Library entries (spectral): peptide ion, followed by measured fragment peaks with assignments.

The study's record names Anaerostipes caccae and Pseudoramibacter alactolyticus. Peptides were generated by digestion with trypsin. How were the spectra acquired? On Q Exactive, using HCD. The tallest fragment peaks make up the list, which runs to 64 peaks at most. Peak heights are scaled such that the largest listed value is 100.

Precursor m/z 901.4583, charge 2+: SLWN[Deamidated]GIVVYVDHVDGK
mz 129.102 abund 14 y1-H2O
mz 136.075 abund 25 imm Y
mz 147.113 abund 10 y1
mz 159.080 abund 8
mz 159.092 abund 100 imm W
mz 171.112 abund 8 internal GI
mz 173.129 abund 30 a2
mz 175.119 abund 11
mz 185.164 abund 9
mz 201.124 abund 13 b2
mz 204.134 abund 20 y2
mz 214.117 abund 7
mz 215.140 abund 9
mz 230.077 abund 13
mz 233.165 abund 14
mz 261.160 abund 9
mz 286.142 abund 14 internal N[Deamidated]GI
mz 319.161 abund 13 y3
mz 342.110 abund 10
mz 343.161 abund 10
mz 352.162 abund 14 internal VDH
mz 359.135 abund 21 internal WN[Deamidated]G
mz 385.210 abund 14 internal N[Deamidated]GIV
mz 387.202 abund 7 b3
mz 418.229 abund 8 y4
mz 426.213 abund 9
mz 444.224 abund 11
mz 484.277 abund 9
mz 541.240 abund 7 b5-H2O
mz 555.287 abund 39 y5
mz 559.253 abund 15 b5
mz 582.366 abund 8
mz 614.296 abund 9
mz 618.350 abund 7
mz 640.371 abund 8
mz 670.319 abund 24 y6
mz 672.367 abund 10
mz 708.871 abund 7
mz 713.363 abund 14
mz 756.396 abund 9
mz 769.387 abund 22 y7
mz 773.426 abund 14
mz 792.898 abund 14 y14-NH3²⁺
mz 801.406 abund 10 y14²⁺
mz 805.409 abund 9
mz 892.974 abund 10
mz 921.479 abund 11
mz 932.448 abund 63 y8
mz 962.621 abund 8
mz 964.549 abund 8
mz 1031.521 abund 51 y9
mz 1034.559 abund 15
mz 1091.560 abund 36
mz 1097.577 abund 9
mz 1112.588 abund 8 y10-H2O
mz 1130.587 abund 58 y10
mz 1204.639 abund 20
mz 1212.603 abund 10
mz 1243.659 abund 17 y11
mz 1244.689 abund 10
mz 1298.957 abund 9
mz 1300.678 abund 14 y12
mz 1415.714 abund 55 y13
mz 1449.863 abund 9
Probability: 99%

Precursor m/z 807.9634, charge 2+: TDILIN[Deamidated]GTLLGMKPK
mz 120.080 abund 11
mz 129.103 abund 24 y1-H2O
mz 136.075 abund 9
mz 141.102 abund 4
mz 147.112 abund 5 y1
mz 169.098 abund 4
mz 171.076 abund 4
mz 173.128 abund 4
mz 175.119 abund 7
mz 189.087 abund 6 a2
mz 199.108 abund 4
mz 199.181 abund 23 internal IL-CO
mz 201.123 abund 6 internal DI-CO
mz 215.139 abund 5 internal TL
mz 217.082 abund 29 b2
mz 226.155 abund 5 y2-H2O
mz 227.176 abund 14 internal IL
mz 228.134 abund 5
mz 229.117 abund 4 internal DI
mz 231.097 abund 6
mz 244.166 abund 12 y2
mz 274.187 abund 7
mz 302.173 abund 7 a3
mz 312.155 abund 5 b3-H2O
mz 330.166 abund 86 b3
mz 341.184 abund 4
mz 346.125 abund 4
mz 369.178 abund 5
mz 372.262 abund 8 y3
mz 387.188 abund 3 internal IN[Deamidated]GT
mz 415.256 abund 9 a4
mz 425.242 abund 9 b4-H2O
mz 443.250 abund 44 b4
mz 472.269 abund 5
mz 473.288 abund 4
mz 500.274 abund 5
mz 530.298 abund 6 y10²⁺
mz 536.195 abund 4
mz 556.344 abund 5
mz 557.296 abund 5
mz 560.318 abund 14 y5
mz 586.290 abund 6
mz 612.346 abund 5
mz 673.405 abund 4 y6
mz 688.331 abund 5
mz 721.340 abund 4
mz 738.999 abund 4
mz 765.388 abund 4
mz 766.368 abund 4
mz 769.396 abund 4
mz 811.435 abund 4
mz 907.441 abund 4
mz 929.517 abund 9
mz 944.564 abund 19 y9
mz 954.432 abund 4
mz 954.860 abund 4
mz 1042.570 abund 9 y10-NH3
mz 1043.547 abund 9
mz 1059.587 abund 100 y10
mz 1154.674 abund 6 y11-H2O
mz 1172.674 abund 53 y11
mz 1225.647 abund 4 b12-H2O
mz 1285.767 abund 18 y12
mz 1388.664 abund 13
Probability: 99%